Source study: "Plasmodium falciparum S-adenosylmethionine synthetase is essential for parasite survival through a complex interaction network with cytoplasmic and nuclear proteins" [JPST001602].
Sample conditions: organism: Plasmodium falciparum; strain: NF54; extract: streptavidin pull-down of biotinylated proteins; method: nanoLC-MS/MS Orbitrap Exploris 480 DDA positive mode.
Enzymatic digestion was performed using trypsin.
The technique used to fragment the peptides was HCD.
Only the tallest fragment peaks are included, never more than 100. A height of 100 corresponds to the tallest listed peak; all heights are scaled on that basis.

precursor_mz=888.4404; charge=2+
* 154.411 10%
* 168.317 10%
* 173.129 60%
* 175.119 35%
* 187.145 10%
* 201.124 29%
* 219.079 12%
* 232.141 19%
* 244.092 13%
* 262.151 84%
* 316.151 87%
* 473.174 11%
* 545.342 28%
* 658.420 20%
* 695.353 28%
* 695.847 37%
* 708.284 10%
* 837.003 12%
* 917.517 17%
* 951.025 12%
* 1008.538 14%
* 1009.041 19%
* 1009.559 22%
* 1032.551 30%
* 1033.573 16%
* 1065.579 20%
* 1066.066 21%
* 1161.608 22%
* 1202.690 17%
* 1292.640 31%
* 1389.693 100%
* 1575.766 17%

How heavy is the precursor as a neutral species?
1774.866 Da, found by subtracting 1.00728 from the m/z and multiplying the difference by 2.

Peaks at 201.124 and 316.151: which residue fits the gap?
Peak-to-peak difference 115.027; matches aspartate (D), residue mass 115.027.

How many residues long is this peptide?
16 residues long.

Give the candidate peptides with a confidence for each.
SLDAPMEDC(cam)VISILGR (very strong)

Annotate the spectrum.
- 175.119: y1
- 232.141: y2
- 545.342: y5
- 658.420: y6
- 917.517: y8
- 1032.551: y9
- 1161.608: y10
- 1292.640: y11
- 1389.693: y12
- 695.353: y12++
- 1575.766: y14
- 201.124: b2
- 316.151: b3
- 173.129: a2
- 473.174: internal PMED

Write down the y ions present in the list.
y1, y2, y5, y6, y8, y9, y10, y11, y12 and y14.

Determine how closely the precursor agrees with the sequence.
Calculation gives m/z 888.4370, hence an error of +3.9 ppm.

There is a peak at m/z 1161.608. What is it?
Ion: y10. m/z: 1161.608. Corresponds to the last 10 residues (EDCVISILGR), charge 1+.